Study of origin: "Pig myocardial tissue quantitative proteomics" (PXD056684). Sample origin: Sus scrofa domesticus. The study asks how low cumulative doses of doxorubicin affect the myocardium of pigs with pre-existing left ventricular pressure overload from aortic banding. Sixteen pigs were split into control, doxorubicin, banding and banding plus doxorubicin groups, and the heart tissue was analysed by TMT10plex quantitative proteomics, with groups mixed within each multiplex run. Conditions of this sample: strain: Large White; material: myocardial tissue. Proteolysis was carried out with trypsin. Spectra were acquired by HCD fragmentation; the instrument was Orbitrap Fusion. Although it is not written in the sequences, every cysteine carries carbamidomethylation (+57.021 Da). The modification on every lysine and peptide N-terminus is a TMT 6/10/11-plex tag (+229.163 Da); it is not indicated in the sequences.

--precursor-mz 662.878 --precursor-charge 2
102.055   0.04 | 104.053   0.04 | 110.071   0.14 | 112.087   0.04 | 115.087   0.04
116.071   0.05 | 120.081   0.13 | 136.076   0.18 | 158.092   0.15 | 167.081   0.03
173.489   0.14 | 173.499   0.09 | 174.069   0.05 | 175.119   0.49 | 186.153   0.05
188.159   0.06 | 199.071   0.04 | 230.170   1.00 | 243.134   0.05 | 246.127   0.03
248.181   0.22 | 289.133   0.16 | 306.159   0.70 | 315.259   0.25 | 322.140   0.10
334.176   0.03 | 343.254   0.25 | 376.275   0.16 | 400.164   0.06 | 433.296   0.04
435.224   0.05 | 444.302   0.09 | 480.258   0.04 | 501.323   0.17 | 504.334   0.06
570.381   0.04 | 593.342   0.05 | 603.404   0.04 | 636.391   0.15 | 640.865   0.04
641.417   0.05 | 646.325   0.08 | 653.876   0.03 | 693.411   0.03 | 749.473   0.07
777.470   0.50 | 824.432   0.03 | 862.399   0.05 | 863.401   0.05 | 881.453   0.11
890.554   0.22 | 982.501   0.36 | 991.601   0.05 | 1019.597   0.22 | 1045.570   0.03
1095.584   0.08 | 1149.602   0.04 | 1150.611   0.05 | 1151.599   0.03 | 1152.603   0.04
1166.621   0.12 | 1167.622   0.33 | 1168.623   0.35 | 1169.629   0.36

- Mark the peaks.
  102.055 [imm. E] | 104.053 [imm. M] | 112.087 [imm. R-NH3] | 136.076 [imm. Y] | 158.092 [y(1)-NH3] | 175.119 [y(1)] | 230.170 [intact tag] | 243.134 [int LE] | 289.133 [y(2)-NH3] | 306.159 [y(2)] | 315.259 [a(1)] | 322.140 [int TGY] | 334.176 [int GYL] | 343.254 [b(1)] | 435.224 [int TGYL] | 444.302 [b(2)] | 501.323 [b(3)] | 653.876 [precursor-H2O++] | 749.473 [a(5)] | 777.470 [b(5)] | 824.432 [y(6)] | 881.453 [y(7)] | 890.554 [b(6)] | 982.501 [y(8)] | 991.601 [a(7)] | 1019.597 [b(7)]

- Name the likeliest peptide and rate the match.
  ITGYLLEMR
Match confidence: high, 99%
Could also be: none
Probably mixed in: ETADTDTAEQVIASFR (3+), giving 480.258 [y(4)] | 593.342 [y(5)] | 646.325 [b(4)] | 862.399 [b(6)]